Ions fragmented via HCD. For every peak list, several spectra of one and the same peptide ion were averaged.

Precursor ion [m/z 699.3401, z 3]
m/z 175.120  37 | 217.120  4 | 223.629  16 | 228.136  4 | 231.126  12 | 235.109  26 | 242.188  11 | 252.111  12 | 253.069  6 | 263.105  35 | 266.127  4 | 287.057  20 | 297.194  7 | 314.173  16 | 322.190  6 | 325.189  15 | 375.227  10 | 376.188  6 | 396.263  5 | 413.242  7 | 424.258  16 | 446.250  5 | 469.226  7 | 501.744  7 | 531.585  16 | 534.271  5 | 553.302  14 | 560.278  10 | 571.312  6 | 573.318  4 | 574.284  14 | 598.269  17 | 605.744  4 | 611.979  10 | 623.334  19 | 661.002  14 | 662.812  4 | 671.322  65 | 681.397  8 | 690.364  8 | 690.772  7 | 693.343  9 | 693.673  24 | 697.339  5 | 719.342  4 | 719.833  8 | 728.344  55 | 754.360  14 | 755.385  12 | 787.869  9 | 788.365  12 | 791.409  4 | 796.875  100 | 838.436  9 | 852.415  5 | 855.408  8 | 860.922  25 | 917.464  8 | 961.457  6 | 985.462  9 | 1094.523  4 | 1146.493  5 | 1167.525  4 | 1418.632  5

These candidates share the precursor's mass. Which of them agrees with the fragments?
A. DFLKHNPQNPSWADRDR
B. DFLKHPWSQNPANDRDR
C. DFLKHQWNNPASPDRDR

A - DFLKHNPQNPSWADRDR.

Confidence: 99%
Ion assignments:
ion	m/z
y13++	796.875
y11++	671.322
y12++	728.344
y1	175.120
b2	263.105
a2	235.109
y14++	860.922
prec-NH3+++	693.673
b5-H2O	623.334
y3++	223.629
y14+++	574.284
y16+++	661.002
b6	755.385
y13-NH3++	788.365
internal HN	252.111
internal LK	242.188
y15+++	611.979
prec-H2O+++	693.343
y8-NH3	985.462
y13-H2O++	787.869
y15++	917.464
y12-NH3++	719.833
y8++	501.744
b3	376.188
b16++	961.457
y3	446.250
y11-NH3++	662.812
y12-H2O++	719.342